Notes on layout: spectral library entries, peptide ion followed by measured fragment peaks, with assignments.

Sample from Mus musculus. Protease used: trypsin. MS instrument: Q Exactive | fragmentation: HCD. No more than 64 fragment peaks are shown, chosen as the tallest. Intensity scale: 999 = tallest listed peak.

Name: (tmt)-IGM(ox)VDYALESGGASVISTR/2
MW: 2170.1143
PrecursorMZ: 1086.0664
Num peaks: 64
112.087 23 immonium R-NH3
116.071 37
117.175 24
136.076 56 immonium Y
158.093 56 y1-NH3
173.150 26
175.119 162 y1
175.157 38
176.160 52
186.153 51
188.160 103
230.171 999 intact tag
243.135 23
259.140 46 y2-NH3
276.167 39 y2
315.260 410 a1
343.255 299 b1
346.173 43 y3-NH3
363.199 64 y3
400.276 238 b2
441.210 22
455.319 80
459.222 22
459.258 24 y4-NH3
466.259 33
476.284 46 y4
483.314 233 b3-CH4SO
498.259 24
528.372 141
547.313 56 b3
554.388 70
575.352 34 y5
582.382 74 b4-CH4SO
587.822 26
599.410 30
643.399 23
697.409 570 b5-CH4SO
761.407 62 b5
790.440 24 y8
806.463 29
832.476 43
847.465 75 y9
860.472 115 b6-CH4SO
917.483 23
924.469 24 b6
931.509 160 b7-CH4SO
934.495 211 y10
995.506 40 b7
1033.544 42
1044.595 85 b8-CH4SO
1045.058 37
1045.558 90
1054.066 466 precursor-CH4SO++
1063.538 75 y11
1109.589 26
1173.638 57 b9-CH4SO
1176.620 72 y12
1188.583 23
1247.662 84 y13
1410.724 227 y14
1525.743 54 y15
1624.812 24 y16
1764.886 68 y18-CH4SO
1950.005 41
Assignment confidence: secure

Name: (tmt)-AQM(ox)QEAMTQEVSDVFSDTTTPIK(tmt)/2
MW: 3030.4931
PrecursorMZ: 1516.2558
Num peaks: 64
100.104 16
101.072 21 immonium Q
120.081 69 immonium F
167.082 21
175.156 20
176.160 48
183.149 38
186.153 45
188.160 125
195.077 46
212.103 37 internal TQ-H2O
230.114 42 internal TQ
230.170 774 intact tag
240.098 22 internal QE-H2O
241.082 37
248.182 19
258.109 40 internal QE
259.075 17
273.212 174 a1
301.208 347 b1
312.120 16
315.259 21
318.235 42
331.255 16
344.250 21
359.157 33 internal TQE
359.250 40 y1-NH3
375.272 21
376.276 817 y1
401.271 112 a2
429.266 341 b2
452.723 18
484.308 21
489.360 58 y2
499.345 51
512.303 105 b3-CH4SO
529.331 73
576.303 21 b3
586.413 999 y3
612.367 47
640.361 107 b4-CH4SO
643.433 48
657.357 150
665.322 18
687.461 120 y4
697.820 20
704.362 22 b4
741.409 54
769.404 227 b5-CH4SO
788.508 52 y5
812.448 17
833.405 47 b5
840.443 212 b6-CH4SO
889.553 140 y6
904.440 51 b6
971.482 88 b7-CH4SO
1004.574 16 y7
1035.479 21 b7
1072.530 20 b8-CH4SO
1091.617 18 y8
1238.673 38 y9
1329.624 45 b10-CH4SO
1330.635 49 b10-CH4SO isotope
3080.958 17
Assignment confidence: secure

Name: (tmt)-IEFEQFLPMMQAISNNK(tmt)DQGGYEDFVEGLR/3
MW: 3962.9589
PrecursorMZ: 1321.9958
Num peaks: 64
103.055 34
116.071 46
120.081 242 immonium F
136.076 44 immonium Y
143.118 36
153.102 83
158.093 99 y1-NH3
173.150 38
175.119 290 y1
175.156 32
176.160 47
186.153 66
188.160 95
201.106 76 internal PM-CO
229.101 157 internal PM
230.170 999 intact tag
231.113 57
240.098 38 internal EQ-H2O
258.109 39 internal EQ
259.108 32 internal EF-H2O
260.106 33 internal MQ
277.118 40 internal EF
310.187 40
315.259 248 a1
328.199 39 y3-NH3
343.255 326 b1
345.225 318 y3
360.140 41 internal PMM
377.168 29
405.177 40 internal FEQ
444.302 135 a2
457.241 35 y4-NH3
472.297 516 b2
474.268 64 y4
488.200 68 internal PMMQ
512.272 52
559.238 60 internal PMMQA
568.814 29
573.334 36 y5
591.371 106 a3
619.365 195 b3
720.405 577 y6
748.408 326 b4
765.433 84
788.410 31
835.431 88 y7
848.473 76 a5
876.467 495 b5
978.988 39
995.540 98 a6
1023.535 371 b6
1080.028 45
1108.621 39 a7
1136.620 229 b7
1241.565 40
1242.585 43
1298.675 30
1352.619 89 y12-NH3
1369.636 88 y12
1414.681 27 y23++
1415.183 96
1459.731 42
1484.660 28 y13
1485.672 34 y13 isotope
Assignment confidence: secure